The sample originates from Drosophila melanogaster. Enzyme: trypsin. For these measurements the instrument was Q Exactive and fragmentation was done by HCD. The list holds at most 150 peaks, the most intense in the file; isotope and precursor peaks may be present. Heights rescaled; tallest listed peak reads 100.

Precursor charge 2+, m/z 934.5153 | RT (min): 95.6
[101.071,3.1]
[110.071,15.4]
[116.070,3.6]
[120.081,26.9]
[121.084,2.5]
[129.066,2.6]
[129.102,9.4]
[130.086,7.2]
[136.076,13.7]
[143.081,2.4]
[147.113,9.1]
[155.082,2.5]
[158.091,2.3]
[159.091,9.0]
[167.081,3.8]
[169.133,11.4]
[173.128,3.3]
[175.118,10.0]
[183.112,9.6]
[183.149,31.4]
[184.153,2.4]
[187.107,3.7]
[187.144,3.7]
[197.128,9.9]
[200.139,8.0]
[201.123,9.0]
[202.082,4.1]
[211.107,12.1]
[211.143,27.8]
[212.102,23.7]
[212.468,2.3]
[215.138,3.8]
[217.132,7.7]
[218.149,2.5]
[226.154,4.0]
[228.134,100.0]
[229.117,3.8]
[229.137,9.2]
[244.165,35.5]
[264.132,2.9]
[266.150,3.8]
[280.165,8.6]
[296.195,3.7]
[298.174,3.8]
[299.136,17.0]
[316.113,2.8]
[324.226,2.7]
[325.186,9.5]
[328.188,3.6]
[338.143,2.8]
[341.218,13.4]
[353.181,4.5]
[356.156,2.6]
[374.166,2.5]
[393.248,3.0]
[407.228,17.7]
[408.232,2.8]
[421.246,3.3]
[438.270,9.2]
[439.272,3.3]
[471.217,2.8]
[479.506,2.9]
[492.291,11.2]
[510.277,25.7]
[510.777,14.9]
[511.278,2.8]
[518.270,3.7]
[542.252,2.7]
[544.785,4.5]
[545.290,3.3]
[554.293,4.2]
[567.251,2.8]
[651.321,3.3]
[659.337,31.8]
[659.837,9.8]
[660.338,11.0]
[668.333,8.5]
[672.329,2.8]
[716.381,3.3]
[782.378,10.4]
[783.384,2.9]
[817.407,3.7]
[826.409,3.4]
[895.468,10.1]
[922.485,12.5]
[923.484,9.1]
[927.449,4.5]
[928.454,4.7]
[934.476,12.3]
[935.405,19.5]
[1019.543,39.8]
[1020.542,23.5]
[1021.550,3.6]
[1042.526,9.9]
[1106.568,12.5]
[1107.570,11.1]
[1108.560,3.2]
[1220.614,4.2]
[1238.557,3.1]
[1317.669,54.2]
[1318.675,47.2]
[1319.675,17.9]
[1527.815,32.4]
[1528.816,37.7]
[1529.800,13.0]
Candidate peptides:
#1 LNIPLPNSPPWFGIFR [0.99]
Modified residues: none | Molecular formula: C92H134N22O20 | Theoretical neutral mass: 1867.0145 Da | Precursor error: +0.8 ppm | Matched intensity: 67% | Cleavages seen: 10 of 15 | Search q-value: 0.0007 | Neutral mass: 1867.016 Da
Annotation: 228.134 = b2; 1317.669 = y11; 1318.675 = y11 13C; 1019.543 = y8; 1528.816 = b14-H2O; 1527.815 = y13; 659.337 = y11++; 183.149 = int. IP-CO; 211.143 = int. IP; 120.081 = immonium F; 510.277 = y8++; 212.102 = int. PN; 1020.542 = y8 13C; 1319.675 = y11 13C2; 299.136 = int. PNS; 510.777 = y8++ 13C; 341.218 = b3; 1529.800 = b14-NH3; 922.485 = y7; 1106.568 = y9; 211.107 = b2-NH3; 492.291 = y4; 1107.570 = y9 13C; 660.338 = y11++ 13C2; 175.118 = y1; 659.837 = y11++ 13C; 325.186 = int. NIP; 438.270 = b4; 229.137 = b2 13C; 923.484 = y7 13C; 159.091 = immonium W; 200.139 = a2; 544.785 = y9-H2O++; 1220.614 = y10; 202.082 = int. NS; 1021.550 = y8 13C2; 439.272 = b4 13C; 545.290 = y9-H2O++ 13C; 421.246 = b4-NH3; 511.278 = y8++ 13C2; 324.226 = int. IPL; 121.084 = immonium F 13C; 184.153 = int. IP-CO 13C; 158.091 = y1-NH3